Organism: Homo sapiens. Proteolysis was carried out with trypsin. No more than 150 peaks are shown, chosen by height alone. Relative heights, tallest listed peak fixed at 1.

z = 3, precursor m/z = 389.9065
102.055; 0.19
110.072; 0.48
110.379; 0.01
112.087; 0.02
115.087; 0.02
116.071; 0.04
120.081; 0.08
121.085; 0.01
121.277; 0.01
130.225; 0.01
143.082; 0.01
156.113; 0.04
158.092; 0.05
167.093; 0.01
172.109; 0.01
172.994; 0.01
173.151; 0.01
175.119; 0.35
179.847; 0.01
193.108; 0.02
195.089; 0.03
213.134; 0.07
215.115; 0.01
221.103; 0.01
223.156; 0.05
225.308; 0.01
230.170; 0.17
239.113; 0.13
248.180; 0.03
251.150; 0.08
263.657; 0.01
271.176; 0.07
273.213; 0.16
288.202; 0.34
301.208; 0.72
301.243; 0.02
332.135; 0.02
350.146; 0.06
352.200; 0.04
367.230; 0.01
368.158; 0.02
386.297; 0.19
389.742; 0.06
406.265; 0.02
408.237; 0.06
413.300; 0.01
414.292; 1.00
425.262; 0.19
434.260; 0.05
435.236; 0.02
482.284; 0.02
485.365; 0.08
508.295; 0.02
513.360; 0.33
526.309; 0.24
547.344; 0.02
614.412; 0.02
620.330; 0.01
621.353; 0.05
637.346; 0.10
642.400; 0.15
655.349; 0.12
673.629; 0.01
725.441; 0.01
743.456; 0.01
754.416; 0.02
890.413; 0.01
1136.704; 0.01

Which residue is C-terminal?
The residue is arginine (R).

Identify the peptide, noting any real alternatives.
[TMT6plex]-ALVETHLR - 0.99

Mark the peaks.
* 102.055 = Imm-E
* 110.072 = Imm-H
* 112.087 = Imm-R-NH3
* 158.092 = y1-NH3
* 175.119 = y1
* 213.134 = y3++
* 221.103 = internal-TH-H2O
* 223.156 = internal-HL-CO
* 230.170 = intact tag
* 239.113 = internal-TH
* 251.150 = internal-HL
* 263.657 = y4++
* 271.176 = y2-NH3
* 273.213 = a1
* 288.202 = y2
* 301.208 = b1
* 350.146 = internal-ETH-H2O
* 352.200 = internal-THL
* 368.158 = internal-ETH
* 386.297 = a2
* 408.237 = y3-NH3
* 414.292 = b2
* 425.262 = y3
* 434.260 = y7++
* 485.365 = a3
* 508.295 = y4-H2O
* 513.360 = b3
* 526.309 = y4
* 637.346 = y5-H2O
* 642.400 = b4
* 655.349 = y5
* 725.441 = b5-H2O
* 743.456 = b5
* 754.416 = y6